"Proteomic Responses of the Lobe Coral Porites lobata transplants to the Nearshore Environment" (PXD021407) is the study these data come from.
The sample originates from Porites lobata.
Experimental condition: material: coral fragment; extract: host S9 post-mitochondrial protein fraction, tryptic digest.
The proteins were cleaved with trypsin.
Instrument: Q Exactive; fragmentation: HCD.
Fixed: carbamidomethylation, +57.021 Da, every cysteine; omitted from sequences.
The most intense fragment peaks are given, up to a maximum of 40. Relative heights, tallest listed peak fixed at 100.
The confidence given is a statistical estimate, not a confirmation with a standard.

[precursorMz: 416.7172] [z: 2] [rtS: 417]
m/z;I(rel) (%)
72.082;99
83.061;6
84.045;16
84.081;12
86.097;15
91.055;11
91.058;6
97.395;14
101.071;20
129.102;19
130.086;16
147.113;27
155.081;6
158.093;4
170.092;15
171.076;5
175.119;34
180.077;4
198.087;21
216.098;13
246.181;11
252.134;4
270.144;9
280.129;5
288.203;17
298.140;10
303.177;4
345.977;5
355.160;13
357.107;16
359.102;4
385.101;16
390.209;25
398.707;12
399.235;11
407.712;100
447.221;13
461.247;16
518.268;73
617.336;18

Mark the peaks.
- 72.082: imm V
- 84.045: imm Q-17
- 101.071: a(1)
- 158.093: y(1)-17
- 175.119: y(1)
- 198.087: b(2)-18
- 216.098: b(2)
- 298.140: b(3)-17
- 303.177: y(2)
- 355.160: b(4)-17
- 390.209: y(3)
- 407.712: prec-18^2
- 461.247: y(4)
- 518.268: y(5)
- 617.336: y(6)

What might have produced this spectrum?
1. QSVGASQR | firm, 99%

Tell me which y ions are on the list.
y1, y2, y3, y4, y5 and y6.

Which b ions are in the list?
b2.